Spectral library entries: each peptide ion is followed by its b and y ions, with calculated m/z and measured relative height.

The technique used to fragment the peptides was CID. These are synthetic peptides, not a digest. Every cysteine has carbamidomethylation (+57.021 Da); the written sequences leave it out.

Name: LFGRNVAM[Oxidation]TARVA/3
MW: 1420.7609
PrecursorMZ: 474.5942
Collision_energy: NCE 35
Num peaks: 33
173.116 1 y3²⁺
189.123 1 y2
208.634 1 y4²⁺
237.645 1 b4²⁺
259.158 1 y5²⁺
261.160 16 b2
318.181 1 b3
332.676 8 y6²⁺
344.200 4 b6²⁺
345.224 4 y3
368.195 5 y7²⁺
379.719 18 b7²⁺
416.262 11 y4
417.729 4 y8²⁺
453.237 30 b8²⁺
474.282 1 b4
474.750 1 y9²⁺
503.761 3 b9²⁺
517.309 25 y5
539.279 1 b10²⁺
552.801 2 y10²⁺
581.311 100 y11²⁺
588.325 1 b5
617.330 4 b11²⁺
654.846 43 y12²⁺
664.345 24 y6
666.864 6 b12²⁺
687.394 6 b6
735.382 4 y7
758.431 8 b7
834.450 1 y8
905.466 1 b8
948.493 1 y9

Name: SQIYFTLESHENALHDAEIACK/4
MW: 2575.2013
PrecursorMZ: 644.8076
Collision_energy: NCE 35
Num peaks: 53
216.098 11 b2
246.136 1 y4²⁺
307.143 1 y2
310.657 1 y5²⁺
315.148 1 y8³⁺
329.182 6 b3
376.522 1 y10³⁺
378.181 1 y3
414.536 1 y11³⁺
457.550 1 y12³⁺
472.219 1 y8²⁺
491.265 1 y4
492.245 2 b4
503.237 1 y13³⁺
528.761 1 y9²⁺
532.247 3 y14³⁺
564.279 1 y10²⁺
575.262 2 y15³⁺
603.793 1 b10²⁺
612.956 2 y16³⁺
620.307 1 y5
621.301 3 y11²⁺
629.295 11 b16³⁺
668.314 1 b11²⁺
685.822 1 y12²⁺
691.344 1 y6
695.662 17 y18³⁺
695.989 17 b18³⁺
733.683 1 b19³⁺
740.361 1 b6
750.016 100 y19³⁺
754.352 1 y13²⁺
757.362 1 b20³⁺
797.868 2 y14²⁺
806.371 2 y7
810.706 1 b21³⁺
817.396 1 b14²⁺
830.397 1 y21³⁺
853.445 2 b7
862.389 3 y15²⁺
885.926 1 b15²⁺
918.931 1 y16²⁺
943.430 1 y8
943.439 1 b16²⁺
982.488 1 b8
1043.479 2 b18²⁺
1056.514 1 y9
1069.520 1 b9
1124.521 1 y19²⁺
1127.551 1 y10
1206.579 1 b10
1215.555 1 b21²⁺
1241.594 1 y11

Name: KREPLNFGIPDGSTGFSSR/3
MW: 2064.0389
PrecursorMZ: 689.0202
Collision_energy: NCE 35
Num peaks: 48
256.153 1 b4²⁺
262.151 1 y2
277.140 1 y5²⁺
285.203 1 b2
349.183 2 y3
369.716 1 b6²⁺
371.180 1 y7²⁺
414.246 2 b3
443.251 4 b7²⁺
457.204 1 y9²⁺
471.761 8 b8²⁺
505.731 91 y10²⁺
511.299 1 b4
528.303 95 b9²⁺
553.273 6 y5
562.273 4 y11²⁺
576.830 3 b10²⁺
624.383 4 b5
634.343 10 b11²⁺
654.321 6 y6
662.854 2 b12²⁺
664.318 1 y13²⁺
706.370 1 b13²⁺
721.339 1 y14²⁺
738.426 5 b6
741.353 2 y7
756.894 1 b14²⁺
777.881 1 y15²⁺
785.405 1 b15²⁺
798.374 19 y8
826.407 2 y16²⁺
858.939 2 b16²⁺
885.494 2 b7
890.929 1 y17²⁺
902.455 1 b17²⁺
913.401 10 y9
942.516 4 b8
945.971 1 b18²⁺
968.979 1 y18²⁺
1010.454 100 y10
1055.600 49 b9
1123.538 1 y11
1152.652 1 b10
1180.559 2 y12
1267.679 1 b11
1327.628 1 y13
1411.733 1 b13
1441.671 1 y14

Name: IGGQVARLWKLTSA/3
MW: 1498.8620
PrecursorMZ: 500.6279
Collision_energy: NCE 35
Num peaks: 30
171.113 3 b2
177.087 1 y2
228.134 1 b3
260.160 1 y5²⁺
278.135 1 y3
353.200 1 y6²⁺
356.193 2 b4
391.219 1 y4
398.245 1 b8²⁺
455.261 7 b5
491.285 8 b9²⁺
519.314 2 y5
523.311 7 y9²⁺
526.298 1 b6
555.333 3 b10²⁺
572.846 18 y10²⁺
611.875 1 b11²⁺
636.875 6 y11²⁺
662.398 3 b12²⁺
665.385 38 y12²⁺
682.399 1 b7
693.896 100 y13²⁺
705.393 6 y6
705.914 6 b13²⁺
795.484 1 b8
818.477 1 y7
974.578 1 y8
981.563 1 b9
1045.615 1 y9
1109.658 1 b10

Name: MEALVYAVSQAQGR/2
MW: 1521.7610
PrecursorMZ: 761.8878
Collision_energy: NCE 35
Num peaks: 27
232.140 17 y2
261.090 5 b2
332.127 11 b3
360.199 22 y3
373.201 1 y7²⁺
431.236 58 y4
445.212 11 b4
490.251 3 y9²⁺
544.280 30 b5
559.295 38 y5
596.328 8 y11²⁺
646.327 100 y6
696.367 5 y13²⁺
707.343 32 b6
745.395 48 y7
778.380 22 b7
816.432 46 y8
877.449 70 b8
964.481 32 b9
979.496 95 y9
1078.564 28 y10
1092.539 59 b10
1163.577 41 b11
1191.648 8 y11
1262.685 7 y12
1291.635 56 b12
1348.657 10 b13

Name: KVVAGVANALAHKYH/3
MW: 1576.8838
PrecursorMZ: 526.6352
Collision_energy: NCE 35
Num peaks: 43
156.077 3 y1
224.121 1 y3²⁺
228.152 3 b5²⁺
228.171 3 b2
292.651 3 y4²⁺
313.205 1 b7²⁺
319.140 5 y2
327.239 3 b3
328.169 4 y5²⁺
370.227 3 b8²⁺
384.711 4 y6²⁺
398.276 5 b4
405.745 7 b9²⁺
420.230 2 y7²⁺
447.235 6 y3
455.298 1 b5
462.287 1 b10²⁺
477.251 3 y8²⁺
512.770 4 y9²⁺
554.366 2 b6
562.304 2 y10²⁺
566.335 4 b12²⁺
584.294 13 y4
590.815 14 y11²⁺
625.403 2 b7
626.333 21 y12²⁺
630.383 4 b13²⁺
655.331 15 y5
675.867 67 y13²⁺
711.914 22 b14²⁺
725.402 100 y14²⁺
739.446 3 b8
768.415 5 y6
810.483 7 b9
839.452 1 y7
923.567 2 b10
953.495 2 y8
994.604 2 b11
1024.532 2 y9
1123.601 1 y10
1131.663 1 b12
1180.622 1 y11
1251.659 1 y12

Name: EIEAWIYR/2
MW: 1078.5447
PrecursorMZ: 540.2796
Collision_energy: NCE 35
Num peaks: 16
175.119 13 y1
243.134 8 b2
319.176 1 y4²⁺
338.182 74 y2
372.177 3 b3
419.216 4 y6²⁺
443.214 4 b4
451.266 100 y3
475.758 2 y7²⁺
629.293 5 b5
637.346 66 y4
708.383 22 y5
742.377 4 b6
837.425 26 y6
905.440 4 b7
950.509 1 y7